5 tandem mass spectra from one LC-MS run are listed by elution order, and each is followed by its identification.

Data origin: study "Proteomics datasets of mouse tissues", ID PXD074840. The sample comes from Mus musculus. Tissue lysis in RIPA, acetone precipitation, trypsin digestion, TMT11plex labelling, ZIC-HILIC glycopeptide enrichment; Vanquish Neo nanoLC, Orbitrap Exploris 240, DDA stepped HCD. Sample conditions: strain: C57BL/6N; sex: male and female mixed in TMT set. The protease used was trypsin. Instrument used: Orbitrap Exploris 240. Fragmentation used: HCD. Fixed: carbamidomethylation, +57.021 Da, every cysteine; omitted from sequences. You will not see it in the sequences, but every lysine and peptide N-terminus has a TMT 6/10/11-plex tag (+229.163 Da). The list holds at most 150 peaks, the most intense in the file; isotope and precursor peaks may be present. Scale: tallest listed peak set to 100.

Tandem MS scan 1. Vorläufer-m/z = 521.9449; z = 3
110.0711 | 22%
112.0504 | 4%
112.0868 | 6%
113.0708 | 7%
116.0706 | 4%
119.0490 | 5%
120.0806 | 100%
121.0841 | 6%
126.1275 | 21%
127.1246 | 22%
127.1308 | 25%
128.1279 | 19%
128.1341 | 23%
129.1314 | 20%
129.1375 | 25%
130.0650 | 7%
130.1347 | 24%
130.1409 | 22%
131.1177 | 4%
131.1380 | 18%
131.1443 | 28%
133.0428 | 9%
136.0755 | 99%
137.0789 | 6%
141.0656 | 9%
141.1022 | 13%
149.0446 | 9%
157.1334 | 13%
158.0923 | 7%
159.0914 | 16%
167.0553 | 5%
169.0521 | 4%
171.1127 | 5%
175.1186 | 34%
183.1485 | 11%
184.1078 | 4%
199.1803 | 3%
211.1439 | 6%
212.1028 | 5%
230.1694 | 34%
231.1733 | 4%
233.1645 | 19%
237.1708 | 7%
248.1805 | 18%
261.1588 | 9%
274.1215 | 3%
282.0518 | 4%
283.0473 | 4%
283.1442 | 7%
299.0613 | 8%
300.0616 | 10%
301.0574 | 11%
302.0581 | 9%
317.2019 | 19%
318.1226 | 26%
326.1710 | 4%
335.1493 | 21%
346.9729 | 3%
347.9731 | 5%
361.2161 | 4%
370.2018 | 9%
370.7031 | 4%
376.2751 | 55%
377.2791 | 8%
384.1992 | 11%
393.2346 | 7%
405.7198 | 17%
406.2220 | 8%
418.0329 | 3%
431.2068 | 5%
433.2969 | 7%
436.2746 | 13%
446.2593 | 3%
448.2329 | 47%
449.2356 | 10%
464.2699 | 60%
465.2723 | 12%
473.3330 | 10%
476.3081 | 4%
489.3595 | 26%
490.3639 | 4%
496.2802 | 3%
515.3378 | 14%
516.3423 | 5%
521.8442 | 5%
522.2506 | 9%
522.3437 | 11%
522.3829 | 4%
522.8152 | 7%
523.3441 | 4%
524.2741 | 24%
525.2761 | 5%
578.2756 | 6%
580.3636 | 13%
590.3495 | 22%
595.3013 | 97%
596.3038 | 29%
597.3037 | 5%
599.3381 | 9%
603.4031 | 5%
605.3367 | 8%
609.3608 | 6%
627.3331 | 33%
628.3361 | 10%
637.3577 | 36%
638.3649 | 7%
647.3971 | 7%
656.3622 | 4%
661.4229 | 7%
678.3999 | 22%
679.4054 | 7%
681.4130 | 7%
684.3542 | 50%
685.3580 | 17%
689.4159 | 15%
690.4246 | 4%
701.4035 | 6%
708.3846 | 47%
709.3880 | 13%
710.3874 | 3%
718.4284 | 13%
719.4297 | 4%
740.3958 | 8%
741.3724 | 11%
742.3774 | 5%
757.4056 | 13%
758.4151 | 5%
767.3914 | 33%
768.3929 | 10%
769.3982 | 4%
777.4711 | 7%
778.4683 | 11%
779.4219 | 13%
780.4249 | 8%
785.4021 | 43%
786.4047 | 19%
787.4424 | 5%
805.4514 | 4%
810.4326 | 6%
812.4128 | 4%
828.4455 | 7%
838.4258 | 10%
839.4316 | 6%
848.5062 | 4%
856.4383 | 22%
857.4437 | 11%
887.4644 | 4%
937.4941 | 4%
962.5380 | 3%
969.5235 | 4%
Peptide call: SFYGTALFLCR, near certain
Backbone bonds with an ion: 10 of 10 | Protein match: Fatty acid synthase (Fasn, P19096) | Taxon: Mus musculus
Fragment annotation: immonium R-NH3 112.0868 | immonium F 120.0806 | immonium F 13C 121.0841 | tag reporter 126.1275 | tag reporter 127.1246 | tag reporter 127.1308 | tag reporter 128.1279 | tag reporter 128.1341 | tag reporter 129.1314 | tag reporter 129.1375 | tag reporter 130.1347 | tag reporter 130.1409 | tag reporter 131.1380 | tag reporter 131.1443 | immonium C(cam) 133.0428 | immonium Y 136.0755 | immonium Y 13C 137.0789 | y1-NH3 158.0923 | y1 175.1186 | tag ion 230.1694 | tag ion 13C 231.1733 | internal-LF-CO 233.1645 | internal-LF 261.1588 | internal-LC 274.1215 | b1 317.2019 | y2-NH3 318.1226 | y2 335.1493 | y3-NH3 431.2068 | a2 436.2746 | b2-H2O 446.2593 | y3 448.2329 | y3 13C 449.2356 | b2 464.2699 | b2 13C 465.2723 | y4-NH3 578.2756 | y4 595.3013 | y4 13C 596.3038 | y4 13C2 597.3037 | a3 599.3381 | b3 627.3331 | b3 13C 628.3361 | a4 656.3622 | b4 684.3542 | b4 13C 685.3580 | y5 708.3846 | y5 13C 709.3880 | y5 13C2 710.3874 | a5 757.4056 | a5 13C 758.4151 | b5-H2O 767.3914 | b5-H2O 13C 768.3929 | b5-H2O 13C2 769.3982 | y6 779.4219 | y6 13C 780.4249 | b5 785.4021 | b5 13C 786.4047 | a6 828.4455 | b6-H2O 838.4258 | b6-H2O 13C 839.4316 | b6 856.4383 | b6 13C 857.4437 | y8 937.4941 | b7 969.5235
Apparently also in the isolation window: FVNVVPTFGK/3 at m/z 522.65, with y1 376.2751 | y2 433.2969 | b2 476.3081 | y3 580.3636 | b3 590.3495 | y4 681.4130 | b4 689.4159 | y5 778.4683

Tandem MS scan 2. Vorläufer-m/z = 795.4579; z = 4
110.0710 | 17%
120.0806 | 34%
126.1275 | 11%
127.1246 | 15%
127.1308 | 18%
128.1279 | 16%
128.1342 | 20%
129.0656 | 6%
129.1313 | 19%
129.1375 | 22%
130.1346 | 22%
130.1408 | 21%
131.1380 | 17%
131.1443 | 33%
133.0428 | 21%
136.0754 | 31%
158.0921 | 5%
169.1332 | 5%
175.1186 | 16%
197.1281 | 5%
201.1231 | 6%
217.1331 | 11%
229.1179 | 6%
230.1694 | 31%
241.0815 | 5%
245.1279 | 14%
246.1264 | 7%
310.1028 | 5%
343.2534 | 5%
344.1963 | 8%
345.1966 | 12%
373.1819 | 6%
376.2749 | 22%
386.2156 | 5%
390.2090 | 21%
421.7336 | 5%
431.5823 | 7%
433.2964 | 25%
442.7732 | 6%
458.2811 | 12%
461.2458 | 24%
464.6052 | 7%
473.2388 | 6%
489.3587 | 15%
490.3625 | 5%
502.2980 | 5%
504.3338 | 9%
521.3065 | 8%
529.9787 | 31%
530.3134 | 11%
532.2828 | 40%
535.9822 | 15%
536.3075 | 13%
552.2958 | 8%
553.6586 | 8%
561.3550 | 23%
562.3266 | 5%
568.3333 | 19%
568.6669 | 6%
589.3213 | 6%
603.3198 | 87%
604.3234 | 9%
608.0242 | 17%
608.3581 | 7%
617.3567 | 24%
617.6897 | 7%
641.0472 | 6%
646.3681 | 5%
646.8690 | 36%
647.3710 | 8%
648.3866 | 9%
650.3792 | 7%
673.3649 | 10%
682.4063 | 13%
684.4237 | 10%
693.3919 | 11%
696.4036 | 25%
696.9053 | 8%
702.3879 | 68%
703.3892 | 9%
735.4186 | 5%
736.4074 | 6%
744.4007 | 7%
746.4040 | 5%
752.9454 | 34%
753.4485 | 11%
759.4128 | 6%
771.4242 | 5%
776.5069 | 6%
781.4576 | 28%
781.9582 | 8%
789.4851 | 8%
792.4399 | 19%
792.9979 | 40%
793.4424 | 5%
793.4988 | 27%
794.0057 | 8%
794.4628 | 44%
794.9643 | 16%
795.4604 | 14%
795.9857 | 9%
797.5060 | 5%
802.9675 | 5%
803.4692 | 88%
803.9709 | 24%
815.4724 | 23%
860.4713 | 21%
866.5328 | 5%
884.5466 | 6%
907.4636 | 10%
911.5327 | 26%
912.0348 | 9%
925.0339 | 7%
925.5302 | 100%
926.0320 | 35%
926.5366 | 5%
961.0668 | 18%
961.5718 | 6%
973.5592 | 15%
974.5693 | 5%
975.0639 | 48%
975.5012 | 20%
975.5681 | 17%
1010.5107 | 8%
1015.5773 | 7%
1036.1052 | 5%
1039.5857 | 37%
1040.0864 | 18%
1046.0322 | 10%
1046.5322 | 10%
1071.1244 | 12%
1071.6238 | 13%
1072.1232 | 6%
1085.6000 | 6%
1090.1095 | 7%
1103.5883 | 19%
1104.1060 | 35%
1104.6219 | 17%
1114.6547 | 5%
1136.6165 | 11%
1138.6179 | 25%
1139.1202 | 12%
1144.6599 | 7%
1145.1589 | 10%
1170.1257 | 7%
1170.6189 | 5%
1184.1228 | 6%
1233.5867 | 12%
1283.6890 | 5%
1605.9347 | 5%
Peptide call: ILNNLSMVIKPGETTAFVGSSGAGK, very likely
Backbone bonds with an ion: 16 of 24 | Protein match: Bile salt export pump (Abcb11, Q9QY30) | Taxon: Mus musculus
Fragment annotation: immonium F 120.0806 | tag reporter 126.1275 | tag reporter 127.1246 | tag reporter 127.1308 | tag reporter 128.1279 | tag reporter 128.1342 | tag reporter 129.1313 | tag reporter 129.1375 | tag reporter 130.1346 | tag reporter 130.1408 | tag reporter 131.1380 | tag reporter 131.1443 | tag ion 230.1694 | b1 343.2534 | y1 376.2749 | y2 433.2964 | y3 504.3338 | y4 561.3550 | y5 648.3866 | b4 684.4237 | y6 735.4186 | y7 792.4399 | b10^2 792.9979 | y7 13C 793.4424 | b10^2 13C 793.4988 | b10^2 13C2 794.0057 | precursor^4 795.4604 | b5 797.5060 | b6-H2O 866.5328 | b6 884.5466 | b7 1015.5773 | b16^2 1071.1244 | b16^2 13C 1071.6238 | b16^2 13C2 1072.1232 | b8 1114.6547 | b17^2 1144.6599 | b17^2 13C 1145.1589

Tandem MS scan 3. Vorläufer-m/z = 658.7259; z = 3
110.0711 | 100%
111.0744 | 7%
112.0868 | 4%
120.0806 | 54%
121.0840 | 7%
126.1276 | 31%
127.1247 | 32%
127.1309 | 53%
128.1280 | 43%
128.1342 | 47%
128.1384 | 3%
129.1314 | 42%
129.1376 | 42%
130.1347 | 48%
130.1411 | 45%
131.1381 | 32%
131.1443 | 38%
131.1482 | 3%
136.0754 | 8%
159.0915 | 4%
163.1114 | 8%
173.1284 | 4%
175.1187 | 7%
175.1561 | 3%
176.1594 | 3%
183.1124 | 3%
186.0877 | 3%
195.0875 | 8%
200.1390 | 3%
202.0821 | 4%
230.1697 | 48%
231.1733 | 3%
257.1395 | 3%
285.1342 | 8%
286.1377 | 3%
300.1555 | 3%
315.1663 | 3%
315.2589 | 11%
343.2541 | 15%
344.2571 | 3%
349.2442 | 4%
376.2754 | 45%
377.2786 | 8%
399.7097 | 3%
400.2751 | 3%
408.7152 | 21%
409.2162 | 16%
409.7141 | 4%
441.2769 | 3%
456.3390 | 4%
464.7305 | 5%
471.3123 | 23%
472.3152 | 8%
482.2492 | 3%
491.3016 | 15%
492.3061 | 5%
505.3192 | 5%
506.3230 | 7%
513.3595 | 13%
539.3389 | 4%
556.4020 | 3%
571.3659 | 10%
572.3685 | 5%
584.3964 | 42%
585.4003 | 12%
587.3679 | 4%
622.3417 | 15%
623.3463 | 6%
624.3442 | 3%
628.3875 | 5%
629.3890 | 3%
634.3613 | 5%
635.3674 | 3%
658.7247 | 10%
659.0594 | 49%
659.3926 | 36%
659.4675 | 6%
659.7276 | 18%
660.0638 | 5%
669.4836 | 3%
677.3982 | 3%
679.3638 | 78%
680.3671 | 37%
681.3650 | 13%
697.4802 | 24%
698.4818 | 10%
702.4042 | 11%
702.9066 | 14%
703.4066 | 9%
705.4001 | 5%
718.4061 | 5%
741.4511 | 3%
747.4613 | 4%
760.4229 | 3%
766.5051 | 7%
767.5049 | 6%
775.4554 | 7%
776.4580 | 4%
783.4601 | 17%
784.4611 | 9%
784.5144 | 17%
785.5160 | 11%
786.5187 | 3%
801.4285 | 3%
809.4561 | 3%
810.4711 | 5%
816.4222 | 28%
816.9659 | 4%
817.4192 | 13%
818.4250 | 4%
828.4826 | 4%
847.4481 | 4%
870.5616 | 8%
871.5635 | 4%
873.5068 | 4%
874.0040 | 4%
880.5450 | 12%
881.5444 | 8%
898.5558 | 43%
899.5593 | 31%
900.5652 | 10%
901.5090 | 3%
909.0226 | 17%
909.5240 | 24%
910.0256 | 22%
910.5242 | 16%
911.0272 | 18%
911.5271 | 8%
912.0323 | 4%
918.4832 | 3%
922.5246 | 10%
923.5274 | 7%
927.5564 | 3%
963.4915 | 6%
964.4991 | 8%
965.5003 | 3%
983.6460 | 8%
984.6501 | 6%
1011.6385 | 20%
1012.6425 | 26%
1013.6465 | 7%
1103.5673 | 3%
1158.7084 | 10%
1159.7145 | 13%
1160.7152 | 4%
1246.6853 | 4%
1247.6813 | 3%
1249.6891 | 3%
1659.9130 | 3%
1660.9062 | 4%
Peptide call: LLDGFFIRPFYK, near certain
Backbone bonds with an ion: 9 of 11
Fragment annotation: immonium R-NH3 112.0868 | immonium F 120.0806 | immonium F 13C 121.0840 | tag reporter 126.1276 | tag reporter 127.1247 | tag reporter 127.1309 | tag reporter 128.1280 | tag reporter 128.1342 | tag reporter 128.1384 | tag reporter 129.1314 | tag reporter 129.1376 | tag reporter 130.1347 | tag reporter 130.1411 | tag reporter 131.1381 | tag reporter 131.1443 | tag reporter 131.1482 | immonium Y 136.0754 | tag ion 230.1697 | tag ion 13C 231.1733 | a1 315.2589 | b1 343.2541 | b1 13C 344.2571 | y1 376.2754 | y1 13C 377.2786 | b2 456.3390 | y2 539.3389 | b3 571.3659 | b3 13C 572.3685 | b4 628.3875 | b4 13C 629.3890 | precursor^3 658.7247 | y9^2 702.4042 | y9^2 13C 702.9066 | y9^2 13C2 703.4066 | a5 747.4613 | b5 775.4554 | b5 13C 776.4580 | y4 783.4601 | y4 13C 784.4611 | b6 922.5246 | b6 13C 923.5274
Apparently also in the isolation window: LQLLSNLFHGMDK/3 at m/z 658.71, with b2 471.3123 | y2 491.3016 | b3 584.3964 | y3 622.3417 | y4 679.3638 | b4 697.4802 | b5 784.5144 | y5 816.4222 | b6 898.5558 | y6 963.4915 | b7 1011.6385 | b8 1158.7084

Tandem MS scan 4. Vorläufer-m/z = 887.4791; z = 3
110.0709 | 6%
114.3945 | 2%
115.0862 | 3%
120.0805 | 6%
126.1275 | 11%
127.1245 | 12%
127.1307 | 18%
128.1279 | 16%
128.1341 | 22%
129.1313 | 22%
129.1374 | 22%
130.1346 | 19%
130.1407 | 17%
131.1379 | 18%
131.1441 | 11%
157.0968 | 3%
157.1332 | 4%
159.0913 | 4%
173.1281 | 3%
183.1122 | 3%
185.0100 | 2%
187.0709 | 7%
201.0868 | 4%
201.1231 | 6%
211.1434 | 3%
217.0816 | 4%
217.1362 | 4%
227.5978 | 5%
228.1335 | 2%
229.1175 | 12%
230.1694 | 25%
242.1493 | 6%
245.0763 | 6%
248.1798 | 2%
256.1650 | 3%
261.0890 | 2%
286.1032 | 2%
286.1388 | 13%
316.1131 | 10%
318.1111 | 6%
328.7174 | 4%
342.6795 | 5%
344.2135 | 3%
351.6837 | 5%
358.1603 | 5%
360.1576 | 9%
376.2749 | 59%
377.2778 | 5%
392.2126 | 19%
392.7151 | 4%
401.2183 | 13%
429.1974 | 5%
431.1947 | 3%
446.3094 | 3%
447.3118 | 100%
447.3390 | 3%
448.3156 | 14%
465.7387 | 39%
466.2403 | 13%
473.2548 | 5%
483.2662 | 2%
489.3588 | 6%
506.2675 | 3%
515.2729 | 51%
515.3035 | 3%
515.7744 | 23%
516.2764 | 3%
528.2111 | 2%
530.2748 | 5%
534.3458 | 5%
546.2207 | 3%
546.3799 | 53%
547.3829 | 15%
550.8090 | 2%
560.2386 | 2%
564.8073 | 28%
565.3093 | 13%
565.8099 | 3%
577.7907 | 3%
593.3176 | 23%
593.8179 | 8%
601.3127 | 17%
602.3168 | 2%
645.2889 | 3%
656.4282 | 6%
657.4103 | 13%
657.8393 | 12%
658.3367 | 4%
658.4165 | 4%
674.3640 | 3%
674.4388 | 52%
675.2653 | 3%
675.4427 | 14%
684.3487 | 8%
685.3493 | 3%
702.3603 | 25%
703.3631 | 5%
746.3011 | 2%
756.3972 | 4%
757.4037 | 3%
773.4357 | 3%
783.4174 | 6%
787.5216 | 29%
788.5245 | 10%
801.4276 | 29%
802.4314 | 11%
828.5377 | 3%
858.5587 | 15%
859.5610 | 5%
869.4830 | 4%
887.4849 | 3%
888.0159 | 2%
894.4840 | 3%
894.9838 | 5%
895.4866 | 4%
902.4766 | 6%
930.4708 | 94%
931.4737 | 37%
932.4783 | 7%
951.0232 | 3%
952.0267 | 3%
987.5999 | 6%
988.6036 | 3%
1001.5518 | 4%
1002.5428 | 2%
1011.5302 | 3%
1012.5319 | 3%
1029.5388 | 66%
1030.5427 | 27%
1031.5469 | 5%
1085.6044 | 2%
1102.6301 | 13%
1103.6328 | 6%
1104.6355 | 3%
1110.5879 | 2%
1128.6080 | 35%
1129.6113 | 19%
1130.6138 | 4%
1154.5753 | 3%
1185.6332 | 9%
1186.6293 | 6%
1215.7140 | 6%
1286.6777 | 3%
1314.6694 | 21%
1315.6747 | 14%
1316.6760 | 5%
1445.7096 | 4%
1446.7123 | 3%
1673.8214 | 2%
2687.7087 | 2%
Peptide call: NEGATVEVVGEMLDEAIQVAK, near certain
Backbone bonds with an ion: 20 of 20 | Protein match: L-serine dehydratase/L-threonine deaminase (Sds, Q8VBT2) | Taxon: Mus musculus
Fragment annotation: tag reporter 126.1275 | tag reporter 127.1245 | tag reporter 127.1307 | tag reporter 128.1279 | tag reporter 128.1341 | tag reporter 129.1313 | tag reporter 129.1374 | tag reporter 130.1346 | tag reporter 130.1407 | tag reporter 131.1379 | tag reporter 131.1441 | internal-VG 157.0968 | internal-TV-CO 173.1281 | internal-TV-H2O 183.1122 | internal-EG 187.0709 | internal-EA 201.0868 | internal-TV 201.1231 | internal-DE-CO 217.0816 | internal-QV 228.1335 | internal-VE 229.1175 | tag ion 230.1694 | internal-IQ 242.1493 | internal-DE 245.0763 | internal-VVG 256.1650 | internal-EM 261.0890 | internal-VGE 286.1388 | internal-DEA 316.1131 | internal-GEM 318.1111 | b1 344.2135 | internal-LDE 358.1603 | internal-MLD 360.1576 | y1 376.2749 | y1 13C 377.2778 | internal-LDEA 429.1974 | internal-GEML 431.1947 | y2 447.3118 | y2 13C 448.3156 | b2 473.2548 | b3 530.2748 | y3 546.3799 | y3 13C 547.3829 | b4 601.3127 | b4 13C 602.3168 | y4-H2O 656.4282 | y4-NH3 657.4103 | y4-NH3 13C 658.4165 | a5 674.3640 | y4 674.4388 | y4 13C 675.4427 | b5-H2O 684.3487 | b5-H2O 13C 685.3493 | b5 702.3603 | b5 13C 703.3631 | a6 773.4357 | b6-H2O 783.4174 | y5 787.5216 | y5 13C 788.5245 | b6 801.4276 | b6 13C 802.4314 | y6 858.5587 | y6 13C 859.5610 | a7 902.4766 | b7 930.4708 | b7 13C 931.4737 | b7 13C2 932.4783 | y7 987.5999 | y7 13C 988.6036 | b8-H2O 1011.5302 | b8-H2O 13C 1012.5319 | b8 1029.5388 | b8 13C 1030.5427 | b8 13C2 1031.5469 | y8-NH3 1085.6044 | y8 1102.6301 | y8 13C 1103.6328 | y8 13C2 1104.6355 | b9-H2O 1110.5879 | b9 1128.6080 | b9 13C 1129.6113 | b9 13C2 1130.6138 | b10 1185.6332 | b10 13C 1186.6293 | y9 1215.7140 | a11 1286.6777 | b11 1314.6694 | b11 13C 1315.6747 | b11 13C2 1316.6760 | b12 1445.7096 | b12 13C 1446.7123 | b14 1673.8214

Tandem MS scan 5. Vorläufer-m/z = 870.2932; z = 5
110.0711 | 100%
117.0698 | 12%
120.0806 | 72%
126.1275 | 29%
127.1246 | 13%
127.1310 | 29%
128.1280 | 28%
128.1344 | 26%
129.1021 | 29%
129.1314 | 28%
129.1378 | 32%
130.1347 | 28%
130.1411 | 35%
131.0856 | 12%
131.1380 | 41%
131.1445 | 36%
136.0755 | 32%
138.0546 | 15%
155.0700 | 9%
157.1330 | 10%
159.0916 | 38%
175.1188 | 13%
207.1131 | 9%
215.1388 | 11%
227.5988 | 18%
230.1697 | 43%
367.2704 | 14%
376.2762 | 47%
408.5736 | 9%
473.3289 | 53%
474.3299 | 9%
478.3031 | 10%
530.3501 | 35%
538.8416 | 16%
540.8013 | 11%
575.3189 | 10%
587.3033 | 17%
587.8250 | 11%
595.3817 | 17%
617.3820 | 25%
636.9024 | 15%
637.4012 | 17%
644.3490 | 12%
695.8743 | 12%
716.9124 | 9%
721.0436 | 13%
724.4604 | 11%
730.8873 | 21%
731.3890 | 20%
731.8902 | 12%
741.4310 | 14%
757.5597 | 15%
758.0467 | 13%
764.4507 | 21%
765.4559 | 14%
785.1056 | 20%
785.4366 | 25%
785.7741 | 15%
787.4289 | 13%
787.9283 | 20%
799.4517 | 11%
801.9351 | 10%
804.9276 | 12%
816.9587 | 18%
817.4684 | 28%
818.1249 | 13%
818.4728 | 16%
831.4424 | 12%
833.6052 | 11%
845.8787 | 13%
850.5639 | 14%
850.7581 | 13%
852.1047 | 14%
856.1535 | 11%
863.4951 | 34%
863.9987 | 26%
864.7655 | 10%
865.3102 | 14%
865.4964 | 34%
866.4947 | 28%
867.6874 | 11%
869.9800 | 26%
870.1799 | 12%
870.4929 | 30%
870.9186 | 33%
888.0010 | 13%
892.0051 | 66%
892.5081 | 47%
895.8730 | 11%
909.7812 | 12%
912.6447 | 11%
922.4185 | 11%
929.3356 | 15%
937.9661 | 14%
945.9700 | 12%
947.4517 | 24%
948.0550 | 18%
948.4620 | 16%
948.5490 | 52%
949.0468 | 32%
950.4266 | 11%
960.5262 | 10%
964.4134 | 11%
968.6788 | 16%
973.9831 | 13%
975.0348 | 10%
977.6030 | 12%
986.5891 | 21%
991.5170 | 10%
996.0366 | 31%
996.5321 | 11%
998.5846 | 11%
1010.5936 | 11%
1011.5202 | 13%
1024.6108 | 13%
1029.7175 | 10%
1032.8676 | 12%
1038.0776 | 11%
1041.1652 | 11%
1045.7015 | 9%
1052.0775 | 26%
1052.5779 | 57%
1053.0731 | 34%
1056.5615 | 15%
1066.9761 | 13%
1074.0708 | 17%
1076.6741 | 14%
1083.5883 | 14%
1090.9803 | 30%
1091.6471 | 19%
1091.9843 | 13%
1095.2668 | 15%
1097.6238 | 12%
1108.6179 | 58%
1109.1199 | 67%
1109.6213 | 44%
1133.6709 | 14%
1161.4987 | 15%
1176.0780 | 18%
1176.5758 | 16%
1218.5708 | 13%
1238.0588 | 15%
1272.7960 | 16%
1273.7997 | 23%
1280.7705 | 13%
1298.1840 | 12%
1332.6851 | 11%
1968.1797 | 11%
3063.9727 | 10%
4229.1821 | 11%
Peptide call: IIETMPMTEKVEELLHVIGPFYEIVEDKK, near certain
Backbone bonds with an ion: 14 of 28 | Protein match: Acyl-CoA-binding domain-containing protein 5 (Acbd5, Q5XG73) | Taxon: Mus musculus
Fragment annotation: immonium H 110.0711 | immonium F 120.0806 | tag reporter 126.1275 | tag reporter 127.1246 | tag reporter 127.1310 | tag reporter 128.1280 | tag reporter 128.1344 | tag reporter 129.1314 | tag reporter 129.1378 | tag reporter 130.1347 | tag reporter 130.1411 | tag reporter 131.1380 | tag reporter 131.1445 | immonium Y 136.0755 | tag ion 230.1697 | y2^2 367.2704 | y1 376.2762 | y5^2 538.8416 | y6^2 595.3817 | y8^2 741.4310 | b16^3 785.1056 | b16^3 13C 785.4366 | b16^3 13C2 785.7741 | b5-H2O 799.4517 | b10^2 816.9587 | b5 817.4684 | b17^3 818.1249 | b5 13C 818.4728 | y10^2 863.4951 | y10^2 13C 863.9987 | y11^2 892.0051 | y11^2 13C 892.5081 | y12^2 948.5490 | y12^2 13C 949.0468 | y4 977.6030 | b14^2 1052.0775 | b14^2 13C 1052.5779 | b14^2 13C2 1053.0731 | y5 1076.6741 | b15^2 1108.6179 | b15^2 13C 1109.1199 | b15^2 13C2 1109.6213